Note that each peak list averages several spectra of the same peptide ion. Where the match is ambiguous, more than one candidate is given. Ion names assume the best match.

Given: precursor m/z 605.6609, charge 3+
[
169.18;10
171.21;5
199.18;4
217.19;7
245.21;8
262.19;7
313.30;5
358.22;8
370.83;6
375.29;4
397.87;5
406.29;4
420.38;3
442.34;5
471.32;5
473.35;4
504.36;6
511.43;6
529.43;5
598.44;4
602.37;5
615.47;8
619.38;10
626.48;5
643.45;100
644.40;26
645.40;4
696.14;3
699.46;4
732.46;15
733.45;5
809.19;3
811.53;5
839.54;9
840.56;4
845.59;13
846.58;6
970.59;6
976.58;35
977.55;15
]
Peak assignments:
ion	m/z
y2	262.19
y3	375.29
y4	504.36
y5	619.38
y6	732.46
y7	845.59
y8	976.58
b4	442.34
b6	643.45
b7^2	370.83
b8	839.54
b8^2	420.38
b9	970.59
y2-17	245.21
y5-17	602.37
b5-18	511.43
b6-17	626.48
a6	615.47
b6 isotope	644.40
y6 isotope	733.45
b8 isotope	840.56
y7 isotope	846.58
y8 isotope	977.55
Top candidate: RVSVSNPVMLLDEIDK
Estimated confidence: 99%
Molecular formula: C78H135N21O26S | Calculated monoisotopic mass: 1813.9608 Da | Matched intensity: 79% | Backbone bonds with an ion: 10 of 15 | From protein: Lon protease homolog 2, peroxisomal (LON1, P93647) | Protein positions: 465-480

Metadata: This one is from Zea mays. The technique used to fragment the peptides was HCD. Fragments were measured at unit resolution, so match them within 0.5 m/z.